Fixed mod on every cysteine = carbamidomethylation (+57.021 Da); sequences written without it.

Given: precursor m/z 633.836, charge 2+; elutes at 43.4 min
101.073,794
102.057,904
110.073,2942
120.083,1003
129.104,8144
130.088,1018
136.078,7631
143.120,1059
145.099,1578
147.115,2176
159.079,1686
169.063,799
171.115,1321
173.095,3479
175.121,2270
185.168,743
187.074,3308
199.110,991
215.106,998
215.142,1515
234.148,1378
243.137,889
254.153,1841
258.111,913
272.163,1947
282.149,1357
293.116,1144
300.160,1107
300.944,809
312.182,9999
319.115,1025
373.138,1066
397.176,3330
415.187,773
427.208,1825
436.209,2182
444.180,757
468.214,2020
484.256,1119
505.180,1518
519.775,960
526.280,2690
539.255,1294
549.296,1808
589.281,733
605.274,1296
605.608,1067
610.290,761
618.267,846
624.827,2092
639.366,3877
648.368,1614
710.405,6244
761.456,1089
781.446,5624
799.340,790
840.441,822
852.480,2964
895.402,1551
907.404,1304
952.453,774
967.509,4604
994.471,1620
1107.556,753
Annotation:
m/z 175.121: y1
m/z 312.182: y2
m/z 427.208: y3
m/z 526.280: y4
m/z 639.366: y5
m/z 710.405: y6
m/z 781.446: y7
m/z 852.480: y8
m/z 967.509: y9
m/z 484.256: y9++
m/z 187.074: b2
m/z 300.160: b3
m/z 415.187: b4
m/z 169.063: b2-H2O
m/z 282.149: b3-H2O
m/z 397.176: b4-H2O
m/z 468.214: b5-H2O
m/z 539.255: b6-H2O
m/z 610.290: b7-H2O
m/z 102.057: a1
m/z 159.079: a2
m/z 272.163: a3
m/z 624.827: precursor-H2O++
m/z 143.120: internal GI-CO
m/z 171.115: internal GI
m/z 215.106: internal VD
m/z 258.111: internal DAA
m/z 110.073: imm(H)
Peptide: EGIDAAALVDHR
Match confidence: 99%
Modifications: none
Formula: C53H87N17O19
Calculated mass: 1265.6364 Da
Matched intensity: 54%
Bond coverage: 10 of 11
Measured neutral mass: 1265.657 Da
Order not shown by the fragments: E1-G2

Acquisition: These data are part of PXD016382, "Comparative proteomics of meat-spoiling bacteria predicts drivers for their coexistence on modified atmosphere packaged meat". Proteolytic enzyme: trypsin. MS2 spectra: HCD, acquired on Q Exactive HF-X.